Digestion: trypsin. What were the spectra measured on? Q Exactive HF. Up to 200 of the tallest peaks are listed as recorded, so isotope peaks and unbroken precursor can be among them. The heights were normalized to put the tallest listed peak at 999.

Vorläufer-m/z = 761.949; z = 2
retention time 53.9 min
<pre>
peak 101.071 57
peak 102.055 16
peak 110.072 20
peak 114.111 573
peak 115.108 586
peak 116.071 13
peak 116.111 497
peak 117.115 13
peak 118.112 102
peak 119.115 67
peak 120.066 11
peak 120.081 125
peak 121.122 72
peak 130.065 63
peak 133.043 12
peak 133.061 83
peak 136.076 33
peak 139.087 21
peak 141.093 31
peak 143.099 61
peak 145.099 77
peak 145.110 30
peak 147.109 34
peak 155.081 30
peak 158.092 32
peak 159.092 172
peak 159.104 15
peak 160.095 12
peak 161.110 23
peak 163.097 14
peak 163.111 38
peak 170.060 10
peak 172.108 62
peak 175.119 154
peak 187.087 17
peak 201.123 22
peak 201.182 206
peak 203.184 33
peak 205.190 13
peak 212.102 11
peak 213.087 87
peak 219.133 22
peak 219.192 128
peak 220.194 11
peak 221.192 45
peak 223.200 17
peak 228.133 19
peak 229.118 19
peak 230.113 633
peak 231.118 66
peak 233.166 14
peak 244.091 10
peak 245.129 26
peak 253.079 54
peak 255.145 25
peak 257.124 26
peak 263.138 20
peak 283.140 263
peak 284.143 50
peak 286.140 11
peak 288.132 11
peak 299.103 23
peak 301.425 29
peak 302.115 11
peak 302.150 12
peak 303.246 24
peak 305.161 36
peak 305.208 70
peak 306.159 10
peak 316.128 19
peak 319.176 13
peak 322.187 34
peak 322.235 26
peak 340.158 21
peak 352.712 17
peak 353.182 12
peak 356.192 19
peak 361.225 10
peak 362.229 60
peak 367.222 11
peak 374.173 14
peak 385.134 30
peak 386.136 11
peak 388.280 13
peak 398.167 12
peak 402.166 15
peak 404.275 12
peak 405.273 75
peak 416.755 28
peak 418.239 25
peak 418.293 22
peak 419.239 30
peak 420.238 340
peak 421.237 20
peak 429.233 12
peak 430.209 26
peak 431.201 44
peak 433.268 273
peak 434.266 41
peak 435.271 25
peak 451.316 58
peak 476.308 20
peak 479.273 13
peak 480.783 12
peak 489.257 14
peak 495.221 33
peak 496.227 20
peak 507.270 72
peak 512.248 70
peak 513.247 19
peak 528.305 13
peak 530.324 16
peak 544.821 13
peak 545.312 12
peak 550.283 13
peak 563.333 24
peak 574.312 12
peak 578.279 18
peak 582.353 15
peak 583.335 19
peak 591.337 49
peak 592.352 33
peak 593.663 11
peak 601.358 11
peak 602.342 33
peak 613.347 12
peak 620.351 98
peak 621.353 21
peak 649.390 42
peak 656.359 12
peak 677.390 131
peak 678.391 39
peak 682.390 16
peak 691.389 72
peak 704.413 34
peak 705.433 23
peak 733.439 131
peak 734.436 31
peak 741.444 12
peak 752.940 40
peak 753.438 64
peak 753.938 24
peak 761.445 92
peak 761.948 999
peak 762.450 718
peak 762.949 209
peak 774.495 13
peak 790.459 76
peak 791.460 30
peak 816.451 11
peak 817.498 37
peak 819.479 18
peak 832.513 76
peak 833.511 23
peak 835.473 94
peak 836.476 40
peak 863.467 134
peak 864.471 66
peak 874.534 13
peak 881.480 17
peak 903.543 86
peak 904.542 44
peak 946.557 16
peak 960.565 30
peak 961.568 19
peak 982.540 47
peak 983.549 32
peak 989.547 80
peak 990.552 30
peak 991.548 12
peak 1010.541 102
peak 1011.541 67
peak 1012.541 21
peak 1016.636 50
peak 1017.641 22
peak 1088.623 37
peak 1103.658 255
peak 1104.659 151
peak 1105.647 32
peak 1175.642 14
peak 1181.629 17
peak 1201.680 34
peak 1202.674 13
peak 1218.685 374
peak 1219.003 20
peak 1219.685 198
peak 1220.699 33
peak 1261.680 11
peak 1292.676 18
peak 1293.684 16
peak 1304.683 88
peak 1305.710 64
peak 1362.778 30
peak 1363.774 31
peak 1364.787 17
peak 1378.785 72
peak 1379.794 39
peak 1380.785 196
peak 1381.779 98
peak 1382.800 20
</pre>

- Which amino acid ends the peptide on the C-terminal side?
  Arginine (R).

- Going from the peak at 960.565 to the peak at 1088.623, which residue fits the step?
  gap=128.058; residue=glutamine (Q); residue mass=128.059

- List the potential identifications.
  [+304.2054]-DSLLVQQLFR (very high)

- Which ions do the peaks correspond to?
  - 101.071: imm Q
- 114.111: tag reporter
- 115.108: tag reporter
- 116.111: tag reporter
- 117.115: tag reporter
- 118.112: tag reporter
- 119.115: tag reporter
- 121.122: tag reporter
- 158.092: y1-NH3
- 175.119: y1
- 305.161: y2-NH3
- 322.187: y2
- 356.192: int(VQQ)
- 418.239: y3-NH3
- 420.238: b1
- 421.237: b1 iso1
- 479.273: a2
- 489.257: b2-H2O
- 507.270: b2
- 563.333: y4
- 592.352: a3
- 602.342: b3-H2O
- 620.351: b3
- 621.353: b3 iso1
- 691.389: y5
- 733.439: b4
- 734.436: b4 iso1
- 752.940: prec-H2O++
- 753.438: prec-NH3++
- 753.938: prec-NH3++ iso1
- 761.948: prec++
- 762.450: prec++ iso1
- 762.949: prec++ iso2
- 790.459: y6
- 791.460: y6 iso1
- 832.513: b5
- 833.511: b5 iso1
- 903.543: y7
- 904.542: y7 iso1
- 960.565: b6
- 961.568: b6 iso1
- 1016.636: y8
- 1017.641: y8 iso1
- 1088.623: b7
- 1103.658: y9
- 1104.659: y9 iso1

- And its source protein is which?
  Spectrin alpha chain (C7M84_018870, A0A3R7LUE4), residues 786 to 795.